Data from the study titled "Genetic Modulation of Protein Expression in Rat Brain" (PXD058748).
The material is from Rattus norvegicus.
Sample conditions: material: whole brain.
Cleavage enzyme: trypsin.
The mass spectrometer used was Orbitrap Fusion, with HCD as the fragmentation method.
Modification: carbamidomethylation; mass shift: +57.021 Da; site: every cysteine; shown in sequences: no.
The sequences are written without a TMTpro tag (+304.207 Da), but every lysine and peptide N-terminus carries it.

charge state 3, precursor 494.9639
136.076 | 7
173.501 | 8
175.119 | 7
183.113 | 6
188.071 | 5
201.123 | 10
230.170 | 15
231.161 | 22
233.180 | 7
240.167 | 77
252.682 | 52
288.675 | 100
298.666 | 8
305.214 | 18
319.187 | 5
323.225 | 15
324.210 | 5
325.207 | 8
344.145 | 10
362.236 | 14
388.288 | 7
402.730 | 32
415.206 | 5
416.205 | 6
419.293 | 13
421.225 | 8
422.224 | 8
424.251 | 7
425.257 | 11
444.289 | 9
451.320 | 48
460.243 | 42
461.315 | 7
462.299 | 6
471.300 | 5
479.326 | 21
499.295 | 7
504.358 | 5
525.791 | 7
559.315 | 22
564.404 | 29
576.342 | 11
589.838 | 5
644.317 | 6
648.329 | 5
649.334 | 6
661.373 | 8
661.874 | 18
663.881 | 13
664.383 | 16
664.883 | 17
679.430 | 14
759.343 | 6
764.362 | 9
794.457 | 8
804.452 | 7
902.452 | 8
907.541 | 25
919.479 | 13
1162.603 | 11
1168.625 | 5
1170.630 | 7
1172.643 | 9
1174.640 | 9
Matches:
* RDLDDLK	99%
Modifications: only the fixed ones; Theoretical neutral mass: 1481.8699 Da; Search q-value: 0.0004; From protein: Sodium/potassium-transporting ATPase subunit alpha-3 (Atp1a3, P06687); Neutral mass: 1481.870 Da; Order not shown by the fragments: none
Fragment annotation: y1 = 451.320 | y2 = 564.404 | y3 = 679.430 | y4 = 794.457 | y5 = 907.541 | b1 = 461.315 | b1++ = 231.161 | b2 = 576.342 | b2++ = 288.675 | b4 = 804.452 | b4++ = 402.730 | b5 = 919.479 | b5++ = 460.243 | b2-NH3 = 559.315 | b5-NH3 = 902.452 | int(DLD) = 344.145 | intact tag = 305.214